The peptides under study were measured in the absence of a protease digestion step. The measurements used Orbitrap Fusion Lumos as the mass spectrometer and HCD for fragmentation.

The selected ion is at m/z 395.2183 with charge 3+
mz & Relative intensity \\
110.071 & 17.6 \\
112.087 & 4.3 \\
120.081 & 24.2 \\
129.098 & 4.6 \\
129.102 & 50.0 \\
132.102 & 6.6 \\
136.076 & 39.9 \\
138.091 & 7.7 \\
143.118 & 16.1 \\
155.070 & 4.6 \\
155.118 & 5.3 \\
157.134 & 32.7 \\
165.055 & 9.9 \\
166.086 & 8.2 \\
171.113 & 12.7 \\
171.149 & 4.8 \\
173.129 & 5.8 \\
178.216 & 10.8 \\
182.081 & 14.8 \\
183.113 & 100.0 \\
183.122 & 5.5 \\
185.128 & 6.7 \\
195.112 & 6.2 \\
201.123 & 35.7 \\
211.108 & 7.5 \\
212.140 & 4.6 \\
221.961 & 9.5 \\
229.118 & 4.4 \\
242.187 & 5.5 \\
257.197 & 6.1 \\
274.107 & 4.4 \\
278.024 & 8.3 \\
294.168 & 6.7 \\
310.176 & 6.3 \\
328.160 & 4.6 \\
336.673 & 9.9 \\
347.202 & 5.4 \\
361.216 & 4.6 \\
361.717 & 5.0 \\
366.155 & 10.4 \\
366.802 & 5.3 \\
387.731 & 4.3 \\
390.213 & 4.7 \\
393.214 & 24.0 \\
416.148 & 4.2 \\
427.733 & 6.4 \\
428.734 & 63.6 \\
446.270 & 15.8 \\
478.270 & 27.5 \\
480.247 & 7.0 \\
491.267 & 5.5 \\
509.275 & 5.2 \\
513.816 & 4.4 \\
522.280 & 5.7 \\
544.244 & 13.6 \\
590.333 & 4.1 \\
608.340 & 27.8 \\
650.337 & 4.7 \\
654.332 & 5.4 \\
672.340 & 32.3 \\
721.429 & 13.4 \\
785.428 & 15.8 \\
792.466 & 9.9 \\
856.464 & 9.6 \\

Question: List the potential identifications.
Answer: EVVAIKKM(+15.99)SY
P(correct): 0.99

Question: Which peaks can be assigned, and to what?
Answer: Y immonium (136.08) | y(1) (182.08) | a(2) (201.12) | b(2)-H2O (211.11) | b(2) (229.12) | b(3)-H2O (310.18) | y(5)-NH3^2 (328.16) | y(5)^2 (336.67) | y(6)-CH4SO^2 (361.22) | y(6)^2 (393.21) | y(3) (416.15) | y(7)^2 (428.73) | y(8)-CH4SO^2 (446.27) | y(8)^2 (478.27) | y(4)-CH4SO (480.25) | int(KKM(+15.99)S) (491.27) | y(4) (544.24) | y(5)-CH4SO (608.34) | y(5)-H2O (654.33) | y(5) (672.34) | y(6)-CH4SO (721.43) | y(6) (785.43) | y(7)-CH4SO (792.47) | y(7) (856.46)

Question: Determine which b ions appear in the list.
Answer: b2.